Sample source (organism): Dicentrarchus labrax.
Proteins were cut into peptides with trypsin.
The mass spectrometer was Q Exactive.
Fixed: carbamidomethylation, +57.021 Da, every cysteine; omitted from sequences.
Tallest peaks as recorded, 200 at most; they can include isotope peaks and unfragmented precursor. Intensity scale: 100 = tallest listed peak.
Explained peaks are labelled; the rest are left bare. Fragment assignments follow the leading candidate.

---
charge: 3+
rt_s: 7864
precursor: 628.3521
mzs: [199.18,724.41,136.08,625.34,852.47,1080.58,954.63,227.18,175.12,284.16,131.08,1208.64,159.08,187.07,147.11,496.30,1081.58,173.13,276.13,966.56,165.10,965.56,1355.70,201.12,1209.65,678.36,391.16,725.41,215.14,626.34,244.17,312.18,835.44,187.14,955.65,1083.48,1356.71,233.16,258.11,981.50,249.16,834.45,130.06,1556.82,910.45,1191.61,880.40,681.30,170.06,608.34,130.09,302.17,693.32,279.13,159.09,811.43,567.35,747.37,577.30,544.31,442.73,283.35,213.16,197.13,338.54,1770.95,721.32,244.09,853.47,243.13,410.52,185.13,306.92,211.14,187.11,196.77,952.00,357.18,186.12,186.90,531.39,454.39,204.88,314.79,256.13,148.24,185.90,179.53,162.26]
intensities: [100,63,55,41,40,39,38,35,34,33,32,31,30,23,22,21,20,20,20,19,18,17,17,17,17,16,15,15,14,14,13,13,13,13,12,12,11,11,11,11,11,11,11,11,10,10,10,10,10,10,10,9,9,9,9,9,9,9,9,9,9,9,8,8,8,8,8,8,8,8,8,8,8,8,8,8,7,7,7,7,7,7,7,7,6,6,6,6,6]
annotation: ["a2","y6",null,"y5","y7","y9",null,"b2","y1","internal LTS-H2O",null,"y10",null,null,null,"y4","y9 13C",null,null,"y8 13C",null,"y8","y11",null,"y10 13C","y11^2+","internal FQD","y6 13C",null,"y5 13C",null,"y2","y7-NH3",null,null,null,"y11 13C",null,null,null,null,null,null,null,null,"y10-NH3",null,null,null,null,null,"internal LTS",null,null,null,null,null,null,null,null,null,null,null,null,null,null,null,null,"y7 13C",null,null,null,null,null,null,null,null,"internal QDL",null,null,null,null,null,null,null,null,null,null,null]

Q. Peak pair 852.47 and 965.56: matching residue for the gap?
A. The spacing of 113.09 matches leucine or isoleucine (L/I), whose residue mass is 113.08.

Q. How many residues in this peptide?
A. 16 residues.

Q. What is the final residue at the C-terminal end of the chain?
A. R = arginine.

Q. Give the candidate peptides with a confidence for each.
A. LLTSLFQDLQVEALHR [high]